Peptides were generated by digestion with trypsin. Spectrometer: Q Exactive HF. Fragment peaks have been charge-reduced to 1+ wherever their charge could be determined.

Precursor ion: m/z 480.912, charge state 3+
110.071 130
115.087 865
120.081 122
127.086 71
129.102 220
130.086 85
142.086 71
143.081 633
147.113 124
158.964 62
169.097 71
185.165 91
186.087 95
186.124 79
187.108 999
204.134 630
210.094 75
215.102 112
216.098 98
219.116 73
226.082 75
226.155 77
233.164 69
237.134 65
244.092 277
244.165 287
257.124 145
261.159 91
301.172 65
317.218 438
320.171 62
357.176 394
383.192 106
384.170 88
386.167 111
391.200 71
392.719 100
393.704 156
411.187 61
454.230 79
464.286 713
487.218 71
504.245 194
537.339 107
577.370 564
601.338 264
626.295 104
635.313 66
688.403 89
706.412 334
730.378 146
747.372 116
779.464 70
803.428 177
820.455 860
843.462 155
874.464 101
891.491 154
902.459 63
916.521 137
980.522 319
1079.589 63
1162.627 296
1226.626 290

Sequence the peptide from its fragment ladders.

For precursor m/z 480.912 and charge 3+: neutral mass 1439.714 Da.

The y-ion series, read from the C-terminus, with a start of 19.018 (water plus a proton):
y1 147.113: +128.095 = K
y2 244.165: +97.052 = P
y3 391.200: +147.035 = M(+15.99)
y5 601.338: +210.138 = a gap that may be L/I + P (this step gives no order)
y6 730.378: +129.040 = E
y7 843.462: +113.084 = L/I
y8 980.522: +137.060 = H
y9 1079.589: +99.067 = V
y10 1226.626: +147.037 = M(+15.99)
From the final y ion to the whole peptide (MH+): 214.10 = a gap that may be D + V (this step gives no order)

Result: [214.10 Da]M[+15.9949]VHLE[210.138 Da]M[+15.9949]PK, incomplete where a mass is shown. L is written for L/I.

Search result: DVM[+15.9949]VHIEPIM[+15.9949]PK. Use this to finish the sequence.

Gap 214.10 -> DV (214.095)
Gap 210.138 -> PI (210.137)
Its calculated mass is 1439.715 Da, and the precursor gives 1439.714.

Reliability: 0.99
Assigned peaks:
y1: 147.113
y2: 244.165
y3: 391.200
y5: 601.338
y5^2: 301.172
y6: 730.378
y7: 843.462
y8: 980.522
y9: 1079.589
y10: 1226.626
b2: 215.102
y1-H2O: 129.102
y1-NH3: 130.086
y2-H2O: 226.155
y5-CH4SO: 537.339
y7-CH4SO: 779.464
y8-CH4SO: 916.521
y10-CH4SO: 1162.627
a2: 187.108
int M[+15.9949]VH: 384.170
int EPIM[+15.9949]: 487.218
H immonium: 110.071